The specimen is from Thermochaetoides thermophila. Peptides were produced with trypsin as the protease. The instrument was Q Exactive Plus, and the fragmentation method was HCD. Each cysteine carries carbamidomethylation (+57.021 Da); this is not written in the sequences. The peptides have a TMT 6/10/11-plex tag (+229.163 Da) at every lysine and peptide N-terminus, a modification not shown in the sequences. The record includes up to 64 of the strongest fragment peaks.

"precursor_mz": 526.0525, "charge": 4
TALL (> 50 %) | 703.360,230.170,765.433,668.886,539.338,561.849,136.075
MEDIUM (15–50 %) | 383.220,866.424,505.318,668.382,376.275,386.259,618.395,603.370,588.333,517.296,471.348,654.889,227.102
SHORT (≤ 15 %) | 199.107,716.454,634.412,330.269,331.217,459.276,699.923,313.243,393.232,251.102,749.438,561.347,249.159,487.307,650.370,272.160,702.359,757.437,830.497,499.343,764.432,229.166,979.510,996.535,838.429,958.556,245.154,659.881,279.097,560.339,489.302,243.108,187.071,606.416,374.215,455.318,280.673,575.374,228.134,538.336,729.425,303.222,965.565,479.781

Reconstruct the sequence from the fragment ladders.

The neutral mass calculated from the precursor m/z 526.0525 and charge 4+ is 2100.181 Da.

Stepping through the y ions from the C-terminus, beginning from water plus a proton (19.018):
y1 376.275: +357.257 = K(+229.16)
y2 539.338: +163.063 = Y
y3 668.382: +129.044 = E
y4 765.433: +97.051 = P
Spacing between the final y ion and MH+: 1335.76 = unidentified residues

b ladder (N-terminus first), start = proton (1.007):
b1 331.217: +330.210 = T with the terminal +229.16
b2 517.296: +186.079 = W
b3 588.333: +71.037 = A
b4 703.360: +115.027 = D
b5 866.424: +163.064 = Y
b6 979.510: +113.086 = L/I

From b 979.510, y 765.433 and the neutral mass: 357.25 = K(+229.16)

TWADYLKPEYK matches; calculated mass 2100.186 Da. Caveat: nothing in these steps tells L from I.

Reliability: 0.99
Fragment ions:
y1 +K	376.275
y2 +Y	539.338
y3 +E	668.382
y4 +P	765.433
y4²⁺	383.220
y5²⁺ +K	561.849
y6²⁺ +L	618.395
y7²⁺ +Y	699.923
y8²⁺ +D	757.437
b1 +T	331.217
b2 +W	517.296
b3 +A	588.333
b4 +D	703.360
b5 +Y	866.424
b6 +L	979.510
b7²⁺ +K	668.886
y3-H2O	650.370
y4-H2O²⁺	374.215
b7-H2O²⁺	659.881
a1	303.222
a2	489.302
a3	560.339
a5	838.429
internal AD	187.071
internal PE-CO	199.107
internal PE	227.102
internal DY-CO	251.102
internal DY	279.097
internal KP	455.318
internal LK	471.348
internal YLK	634.412
internal DYLK	749.438
immonium Y	136.075
whole tag	230.170
Apparently also in the isolation window: YPILNQIEK/3 at m/z 525.99, with y2 505.318, b3 603.370, b4 716.454, b5 830.497, b6 958.556